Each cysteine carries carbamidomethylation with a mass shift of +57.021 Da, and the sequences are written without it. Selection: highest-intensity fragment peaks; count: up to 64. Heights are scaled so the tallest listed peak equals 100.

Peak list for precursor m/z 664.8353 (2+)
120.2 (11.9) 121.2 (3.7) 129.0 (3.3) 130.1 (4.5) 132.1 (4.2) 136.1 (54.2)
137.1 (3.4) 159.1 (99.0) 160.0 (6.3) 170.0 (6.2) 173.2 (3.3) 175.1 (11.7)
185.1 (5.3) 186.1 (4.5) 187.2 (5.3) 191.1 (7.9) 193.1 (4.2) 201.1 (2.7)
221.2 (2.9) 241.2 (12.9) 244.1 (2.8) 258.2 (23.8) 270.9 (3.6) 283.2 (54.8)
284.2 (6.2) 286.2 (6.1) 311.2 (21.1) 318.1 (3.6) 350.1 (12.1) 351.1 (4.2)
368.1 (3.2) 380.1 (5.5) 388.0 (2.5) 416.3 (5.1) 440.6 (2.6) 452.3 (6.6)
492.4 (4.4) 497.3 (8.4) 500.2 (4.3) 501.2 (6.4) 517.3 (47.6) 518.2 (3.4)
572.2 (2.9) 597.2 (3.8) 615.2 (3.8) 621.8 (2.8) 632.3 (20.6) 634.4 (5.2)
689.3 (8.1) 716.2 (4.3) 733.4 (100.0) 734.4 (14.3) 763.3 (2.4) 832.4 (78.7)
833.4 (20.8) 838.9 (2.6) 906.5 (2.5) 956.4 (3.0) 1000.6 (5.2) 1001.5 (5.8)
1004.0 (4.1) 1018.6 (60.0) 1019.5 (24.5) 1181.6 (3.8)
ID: FYWVTDTQLR, 0.99
Modifications: none; Formula: C63H89N15O17; Precursor mass error: -0.0 ppm; Matched intensity: 74%; Neutral mass: 1327.656 Da; Order not fixed by the main ion series: Q8-L9
Fragment matches: 136.1 (immonium Y); 159.1 (immonium W); 175.1 (y1); 283.2 (a2); 311.2 (b2); 416.3 (y3); 497.3 (b3); 500.2 (y4-NH3); 517.3 (y4); 518.2 (y4 isotope); 632.3 (y5); 733.4 (y6); 734.4 (y6 isotope); 832.4 (y7); 833.4 (y7 isotope); 1000.6 (y8-H2O); 1001.5 (y8-NH3); 1018.6 (y8); 1019.5 (y8 isotope); 1181.6 (y9)

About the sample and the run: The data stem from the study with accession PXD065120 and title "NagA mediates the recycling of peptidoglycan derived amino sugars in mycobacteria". Sampled organism(s): Mycolicibacterium smegmatis. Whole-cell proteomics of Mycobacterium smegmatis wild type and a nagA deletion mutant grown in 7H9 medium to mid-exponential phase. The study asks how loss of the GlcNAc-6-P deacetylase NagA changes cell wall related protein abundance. The sample: material: whole cells; medium: Middlebrook 7H9; time: mid-exponential phase (OD600 0.8); genotype: nagA deletion mutant. The protease here was trypsin. Recorded on Orbitrap Fusion. The fragment scans are low resolution (about ±0.5 m/z).